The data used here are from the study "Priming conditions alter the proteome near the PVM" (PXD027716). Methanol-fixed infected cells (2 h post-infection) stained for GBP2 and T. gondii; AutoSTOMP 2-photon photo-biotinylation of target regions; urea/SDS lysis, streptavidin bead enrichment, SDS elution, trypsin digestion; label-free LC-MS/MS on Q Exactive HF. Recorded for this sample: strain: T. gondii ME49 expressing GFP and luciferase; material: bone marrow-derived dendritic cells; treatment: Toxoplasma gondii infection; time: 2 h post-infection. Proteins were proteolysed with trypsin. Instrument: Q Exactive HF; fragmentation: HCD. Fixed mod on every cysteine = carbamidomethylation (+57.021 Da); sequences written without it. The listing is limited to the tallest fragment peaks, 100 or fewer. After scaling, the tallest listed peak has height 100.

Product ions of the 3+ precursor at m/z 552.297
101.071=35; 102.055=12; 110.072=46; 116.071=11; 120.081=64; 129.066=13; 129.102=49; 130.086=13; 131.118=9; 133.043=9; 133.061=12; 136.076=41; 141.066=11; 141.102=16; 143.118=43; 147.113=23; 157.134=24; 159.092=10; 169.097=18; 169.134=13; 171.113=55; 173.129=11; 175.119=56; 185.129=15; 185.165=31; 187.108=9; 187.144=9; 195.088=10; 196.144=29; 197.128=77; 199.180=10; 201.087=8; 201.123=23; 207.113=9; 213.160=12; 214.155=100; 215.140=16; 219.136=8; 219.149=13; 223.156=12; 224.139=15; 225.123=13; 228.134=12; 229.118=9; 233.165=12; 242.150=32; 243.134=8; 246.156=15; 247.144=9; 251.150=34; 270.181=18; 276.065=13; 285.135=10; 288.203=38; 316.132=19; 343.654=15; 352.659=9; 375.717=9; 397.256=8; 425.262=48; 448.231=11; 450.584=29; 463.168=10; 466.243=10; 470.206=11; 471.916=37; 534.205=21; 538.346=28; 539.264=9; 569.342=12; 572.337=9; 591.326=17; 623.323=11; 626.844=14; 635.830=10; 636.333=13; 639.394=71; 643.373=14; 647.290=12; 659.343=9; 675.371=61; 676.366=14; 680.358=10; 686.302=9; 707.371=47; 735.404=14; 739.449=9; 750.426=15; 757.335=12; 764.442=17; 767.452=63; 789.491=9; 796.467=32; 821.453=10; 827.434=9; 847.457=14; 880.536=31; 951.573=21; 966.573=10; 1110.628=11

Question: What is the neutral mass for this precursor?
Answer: First m/z − 1.00728, then × 3: 1653.869 Da.

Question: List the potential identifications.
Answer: QLPAM[Oxidation]M[Oxidation]ALQTLHLR
Reliability: 99%

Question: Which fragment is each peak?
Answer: 214.155 is a2; 639.394 is y5; 767.452 is y6; 675.371 is y12-CH4SO²⁺; 175.119 is y1; 425.262 is y3; 707.371 is y12²⁺; 110.072 is Imm-H; 288.203 is y2; 471.916 is y12³⁺; 101.071 is a1; 242.150 is b2; 880.536 is y7; 538.346 is y4; 534.205 is internal-PAM[Oxidation]M[Oxidation]A; 951.573 is y8; 316.132 is internal-PAM[Oxidation]; 591.326 is y10-CH4SO²⁺; 750.426 is y6-NH3; 224.139 is b2-H2O; 225.123 is b2-NH3; 647.290 is internal-PAM[Oxidation]M[Oxidation]AL; 757.335 is b7-H2O; 623.323 is y10²⁺; 463.168 is internal-PAM[Oxidation]M[Oxidation]; 686.302 is b6-H2O; 375.717 is y6-NH3²⁺; 539.264 is b5-H2O